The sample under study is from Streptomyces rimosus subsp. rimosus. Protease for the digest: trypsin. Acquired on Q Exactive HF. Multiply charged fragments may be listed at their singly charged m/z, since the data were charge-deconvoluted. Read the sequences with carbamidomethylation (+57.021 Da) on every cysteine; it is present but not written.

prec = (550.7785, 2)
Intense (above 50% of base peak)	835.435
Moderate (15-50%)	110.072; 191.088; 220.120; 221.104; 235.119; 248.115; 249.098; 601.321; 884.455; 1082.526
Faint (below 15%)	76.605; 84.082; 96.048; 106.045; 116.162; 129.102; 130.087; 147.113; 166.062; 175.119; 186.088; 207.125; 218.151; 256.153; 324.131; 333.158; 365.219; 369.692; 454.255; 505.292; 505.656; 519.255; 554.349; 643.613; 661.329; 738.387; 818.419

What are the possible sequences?
1. QHPHFHAAR | very high, 99%

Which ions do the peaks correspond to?
110.072 -> immonium H | 175.119 -> y(1) | 207.125 -> int(HP-CO) | 235.119 -> int(HP) | 248.115 -> b(2)-H2O | 249.098 -> b(2)-NH3 | 369.692 -> y(6)²⁺ | 454.255 -> y(4) | 601.321 -> y(5) | 738.387 -> y(6) | 818.419 -> y(7)-NH3 | 835.435 -> y(7)

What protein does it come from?
Uncharacterized protein (SRIMR7_07370, A0ABY3YVA9), residues 71 to 79.